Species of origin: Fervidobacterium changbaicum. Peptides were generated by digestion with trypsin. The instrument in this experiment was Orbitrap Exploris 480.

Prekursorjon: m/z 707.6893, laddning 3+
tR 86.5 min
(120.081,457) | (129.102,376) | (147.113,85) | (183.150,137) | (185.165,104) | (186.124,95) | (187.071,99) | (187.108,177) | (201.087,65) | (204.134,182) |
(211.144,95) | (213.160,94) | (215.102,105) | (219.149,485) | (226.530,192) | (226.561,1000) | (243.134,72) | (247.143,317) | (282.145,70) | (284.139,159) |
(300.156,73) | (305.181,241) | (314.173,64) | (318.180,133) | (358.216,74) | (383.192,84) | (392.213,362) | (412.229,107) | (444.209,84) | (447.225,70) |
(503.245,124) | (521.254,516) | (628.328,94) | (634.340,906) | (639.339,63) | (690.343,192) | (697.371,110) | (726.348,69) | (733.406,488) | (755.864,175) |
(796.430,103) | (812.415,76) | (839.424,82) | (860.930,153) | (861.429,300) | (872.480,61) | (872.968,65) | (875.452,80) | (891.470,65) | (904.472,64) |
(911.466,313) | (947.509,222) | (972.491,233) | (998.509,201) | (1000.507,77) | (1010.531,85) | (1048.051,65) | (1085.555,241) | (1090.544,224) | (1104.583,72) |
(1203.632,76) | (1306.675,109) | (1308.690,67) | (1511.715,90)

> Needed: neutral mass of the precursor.
Neutral mass: 2120.046 Da; formula: (m/z − 1.00728) × 3.

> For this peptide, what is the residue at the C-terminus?
That is lysine (K).

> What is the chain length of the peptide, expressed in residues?
The peptide is 18 residues long.

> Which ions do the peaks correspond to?
* 147.113 = y(1) +K
* 690.343 = y(5)
* 904.472 = y(7) +TL
* 1090.544 = y(9) +GE
* 1203.632 = y(10) +I
* 755.864 = y(12)^2+ +FC(+57.02)
* 812.415 = y(13)^2+ +I
* 860.930 = y(14)^2+ +P
* 911.466 = y(15)^2+ +T
* 187.071 = b(2) +EG
* 300.156 = b(3) +L
* 129.102 = y(1)-H2O
* 282.145 = b(3)-H2O
* 383.192 = b(4)-H2O
* 120.081 = immonium F
* 861.429 = y(14)^2+ M+1

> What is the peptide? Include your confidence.
EGLTPIFC(+57.02)IGETLEEREK
Certainty: secure, 99%

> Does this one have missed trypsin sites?
1 missed, following R16.